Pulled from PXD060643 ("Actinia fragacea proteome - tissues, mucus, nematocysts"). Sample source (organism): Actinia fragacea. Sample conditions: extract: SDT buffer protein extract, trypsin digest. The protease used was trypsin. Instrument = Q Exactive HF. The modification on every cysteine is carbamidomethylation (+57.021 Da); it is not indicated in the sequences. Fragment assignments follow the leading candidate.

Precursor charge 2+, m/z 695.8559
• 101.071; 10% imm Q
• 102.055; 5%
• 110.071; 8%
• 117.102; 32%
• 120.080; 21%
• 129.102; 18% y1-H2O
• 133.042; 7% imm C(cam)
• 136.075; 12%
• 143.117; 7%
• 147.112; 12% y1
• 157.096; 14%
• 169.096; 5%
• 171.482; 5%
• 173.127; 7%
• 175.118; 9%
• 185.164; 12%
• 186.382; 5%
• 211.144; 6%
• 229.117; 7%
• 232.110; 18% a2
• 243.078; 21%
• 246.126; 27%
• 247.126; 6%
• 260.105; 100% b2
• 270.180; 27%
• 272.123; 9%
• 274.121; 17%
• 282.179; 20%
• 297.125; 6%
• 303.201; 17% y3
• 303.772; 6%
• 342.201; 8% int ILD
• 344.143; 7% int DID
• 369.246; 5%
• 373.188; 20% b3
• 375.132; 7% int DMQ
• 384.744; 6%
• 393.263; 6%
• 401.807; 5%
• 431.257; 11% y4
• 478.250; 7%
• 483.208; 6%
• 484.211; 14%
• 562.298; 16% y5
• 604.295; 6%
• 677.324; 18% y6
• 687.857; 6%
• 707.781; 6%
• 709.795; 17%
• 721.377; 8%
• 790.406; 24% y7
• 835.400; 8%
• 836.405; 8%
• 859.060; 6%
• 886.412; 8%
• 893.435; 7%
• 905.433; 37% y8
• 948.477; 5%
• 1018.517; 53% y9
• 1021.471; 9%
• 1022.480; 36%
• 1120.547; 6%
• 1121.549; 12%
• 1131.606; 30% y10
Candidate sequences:
1) VCILDIDMQGVK | 99%
Modified residues: only the fixed ones; Molecular formula: C59H103N15O19S2; Mass error: -1.7 ppm; Matched intensity: 46%; Bond coverage: 9 of 11; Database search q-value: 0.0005; Measured neutral mass: 1389.697 Da; Stretches of unproven order: V1-C2, G10-V11